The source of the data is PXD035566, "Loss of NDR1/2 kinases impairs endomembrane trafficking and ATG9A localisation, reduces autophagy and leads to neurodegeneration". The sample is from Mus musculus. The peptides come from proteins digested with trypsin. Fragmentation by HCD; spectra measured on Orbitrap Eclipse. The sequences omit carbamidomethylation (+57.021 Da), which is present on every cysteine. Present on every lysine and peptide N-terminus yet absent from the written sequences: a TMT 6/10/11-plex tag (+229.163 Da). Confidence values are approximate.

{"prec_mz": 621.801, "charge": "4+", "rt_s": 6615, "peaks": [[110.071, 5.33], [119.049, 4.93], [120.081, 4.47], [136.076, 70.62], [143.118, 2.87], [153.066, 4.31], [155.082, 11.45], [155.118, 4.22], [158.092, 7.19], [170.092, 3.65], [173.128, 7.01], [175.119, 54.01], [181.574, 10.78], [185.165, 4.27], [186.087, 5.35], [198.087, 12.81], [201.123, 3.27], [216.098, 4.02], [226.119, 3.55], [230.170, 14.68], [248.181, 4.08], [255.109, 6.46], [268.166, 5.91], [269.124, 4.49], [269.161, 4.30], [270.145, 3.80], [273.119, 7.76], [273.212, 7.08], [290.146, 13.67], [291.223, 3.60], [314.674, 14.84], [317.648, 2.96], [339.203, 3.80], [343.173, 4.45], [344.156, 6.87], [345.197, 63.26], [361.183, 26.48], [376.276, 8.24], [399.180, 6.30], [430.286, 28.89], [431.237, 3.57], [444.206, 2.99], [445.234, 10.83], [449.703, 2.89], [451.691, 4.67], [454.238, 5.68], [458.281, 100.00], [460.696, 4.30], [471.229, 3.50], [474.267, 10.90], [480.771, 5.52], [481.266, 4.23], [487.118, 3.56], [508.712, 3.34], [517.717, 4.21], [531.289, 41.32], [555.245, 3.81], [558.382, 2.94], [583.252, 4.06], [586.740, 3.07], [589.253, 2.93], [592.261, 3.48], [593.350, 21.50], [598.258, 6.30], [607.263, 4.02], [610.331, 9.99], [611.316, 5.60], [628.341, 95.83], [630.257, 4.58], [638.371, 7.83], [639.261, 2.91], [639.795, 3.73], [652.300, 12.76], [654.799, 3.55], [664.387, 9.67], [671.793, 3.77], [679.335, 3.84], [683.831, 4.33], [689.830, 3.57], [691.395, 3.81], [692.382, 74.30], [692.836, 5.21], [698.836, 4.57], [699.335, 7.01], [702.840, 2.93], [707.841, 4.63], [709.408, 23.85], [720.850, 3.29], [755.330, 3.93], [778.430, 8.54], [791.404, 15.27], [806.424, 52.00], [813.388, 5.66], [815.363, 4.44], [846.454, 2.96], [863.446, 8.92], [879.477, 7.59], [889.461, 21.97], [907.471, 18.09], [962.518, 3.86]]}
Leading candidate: unknown